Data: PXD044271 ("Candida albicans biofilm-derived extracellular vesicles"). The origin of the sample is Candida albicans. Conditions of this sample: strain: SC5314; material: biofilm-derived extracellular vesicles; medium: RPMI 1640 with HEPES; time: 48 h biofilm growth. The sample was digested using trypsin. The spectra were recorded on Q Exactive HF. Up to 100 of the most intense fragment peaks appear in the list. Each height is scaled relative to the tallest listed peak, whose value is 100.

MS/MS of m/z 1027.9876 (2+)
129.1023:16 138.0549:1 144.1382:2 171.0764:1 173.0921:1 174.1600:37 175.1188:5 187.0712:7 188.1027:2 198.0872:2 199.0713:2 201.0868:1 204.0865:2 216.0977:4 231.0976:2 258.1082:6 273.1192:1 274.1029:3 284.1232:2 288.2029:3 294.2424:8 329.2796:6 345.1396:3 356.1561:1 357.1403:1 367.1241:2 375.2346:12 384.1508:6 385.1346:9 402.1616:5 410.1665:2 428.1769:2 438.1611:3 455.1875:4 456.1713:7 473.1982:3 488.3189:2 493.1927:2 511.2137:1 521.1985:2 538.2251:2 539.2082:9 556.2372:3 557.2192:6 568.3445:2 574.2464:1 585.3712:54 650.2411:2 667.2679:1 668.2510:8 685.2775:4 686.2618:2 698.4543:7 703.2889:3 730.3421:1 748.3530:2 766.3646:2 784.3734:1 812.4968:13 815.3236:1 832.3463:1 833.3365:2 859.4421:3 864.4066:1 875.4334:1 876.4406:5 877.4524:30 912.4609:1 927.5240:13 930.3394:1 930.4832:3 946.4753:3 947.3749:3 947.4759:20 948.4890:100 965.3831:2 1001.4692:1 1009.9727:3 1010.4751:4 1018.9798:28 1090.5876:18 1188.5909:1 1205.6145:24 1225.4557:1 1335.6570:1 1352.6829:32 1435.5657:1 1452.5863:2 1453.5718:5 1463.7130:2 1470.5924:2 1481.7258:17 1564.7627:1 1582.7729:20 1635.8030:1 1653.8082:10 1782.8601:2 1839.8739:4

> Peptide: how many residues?
Residue count: 18.

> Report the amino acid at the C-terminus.
Arginine (R)

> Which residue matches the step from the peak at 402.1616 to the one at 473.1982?
For a gap of 71.0366, the match is alanine (A), with residue mass 71.0371.

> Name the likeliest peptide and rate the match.
QSGEATEFDYDNLPISLR, probability 99%

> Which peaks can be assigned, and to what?
175.1188 = y1; 288.2029 = y2; 375.2346 = y3; 488.3189 = y4; 585.3712 = y5; 698.4543 = y6; 812.4968 = y7; 927.5240 = y8; 1090.5876 = y9; 1205.6145 = y10; 1352.6829 = y11; 1481.7258 = y12; 1582.7729 = y13; 1653.8082 = y14; 1782.8601 = y15; 1839.8739 = y16; 216.0977 = b2; 273.1192 = b3; 402.1616 = b4; 473.1982 = b5; 574.2464 = b6; 703.2889 = b7; 965.3831 = b9; 1470.5924 = b13; 568.3445 = y5-NH3; 1188.5909 = y10-NH3; 1335.6570 = y11-NH3; 1463.7130 = y12-H2O; 1564.7627 = y13-H2O; 1635.8030 = y14-H2O; 198.0872 = b2-H2O; 199.0713 = b2-NH3; 384.1508 = b4-H2O; 385.1346 = b4-NH3; 455.1875 = b5-H2O; 456.1713 = b5-NH3; 556.2372 = b6-H2O; 557.2192 = b6-NH3; 685.2775 = b7-H2O; 686.2618 = b7-NH3; 832.3463 = b8-H2O; 833.3365 = b8-NH3; 947.3749 = b9-H2O; 1225.4557 = b11-H2O; 1452.5863 = b13-H2O; 1453.5718 = b13-NH3; 188.1027 = a2; 1018.9798 = p-H2O^2+; 173.0921 = internal AT; 187.0712 = internal GE; 201.0868 = internal EA; 231.0976 = internal TE; 258.1082 = internal GEA; 274.1029 = internal SGE; 345.1396 = internal SGEA; 493.1927 = internal TEFD

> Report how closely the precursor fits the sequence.
Calculated m/z 1027.9869 implies an error of +0.7 ppm.

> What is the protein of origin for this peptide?
Secreted aspartic protease 5 (SAP5, P43094), residues 205 to 222.

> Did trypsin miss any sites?
Count: 0.

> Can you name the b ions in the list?
b2, b3, b4, b5, b6, b7, b9 and b13.